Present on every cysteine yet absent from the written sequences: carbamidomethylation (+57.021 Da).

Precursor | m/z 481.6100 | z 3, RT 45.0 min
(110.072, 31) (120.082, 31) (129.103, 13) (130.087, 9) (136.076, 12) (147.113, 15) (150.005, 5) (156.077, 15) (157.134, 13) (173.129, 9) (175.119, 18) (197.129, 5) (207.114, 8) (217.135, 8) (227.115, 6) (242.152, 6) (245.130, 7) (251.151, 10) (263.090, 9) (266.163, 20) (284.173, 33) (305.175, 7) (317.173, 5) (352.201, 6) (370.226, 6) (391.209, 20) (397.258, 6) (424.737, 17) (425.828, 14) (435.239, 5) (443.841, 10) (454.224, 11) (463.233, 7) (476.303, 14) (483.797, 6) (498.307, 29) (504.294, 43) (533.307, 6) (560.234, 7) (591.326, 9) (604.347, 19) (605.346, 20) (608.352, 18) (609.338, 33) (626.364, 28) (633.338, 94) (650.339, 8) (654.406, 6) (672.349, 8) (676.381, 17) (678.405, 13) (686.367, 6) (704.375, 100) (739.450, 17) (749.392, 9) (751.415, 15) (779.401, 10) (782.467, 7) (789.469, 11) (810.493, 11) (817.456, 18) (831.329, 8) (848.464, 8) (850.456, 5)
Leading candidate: RFSLEALQTIHK - very high, 99%
Monoisotopic mass: 1441.8041 Da | Mass error: +2.8 ppm | Cleavages seen: 9 of 11 | Protein: Stromal interaction molecule 2 (STIM2, Q9P246) | Organism: Homo sapiens | Neutral mass: 1441.808 Da
Fragment annotation:
704.375	b6+
633.338	b5+
504.294	b4+
609.338	y5-NH3+
284.173	y2+
120.082	immonium F
110.072	immonium H
498.307	y4+
626.364	y5+
605.346	a5+
266.163	y2-H2O+
391.209	b3+
608.352	y5-H2O+
817.456	b7+
676.381	a6+
739.450	y6+
147.113	y1+
476.303	a4+
129.103	y1-H2O+
789.469	a7+
810.493	y7+
251.151	int(IH)
130.087	y1-NH3+
305.175	y5-NH3++
397.258	y3+
352.201	int(TIH)
242.152	int(LQ)
370.226	y6++
686.367	b6-H2O+
317.173	b5++

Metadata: Taxonomy: Homo sapiens. Peptide fragmentation: HCD.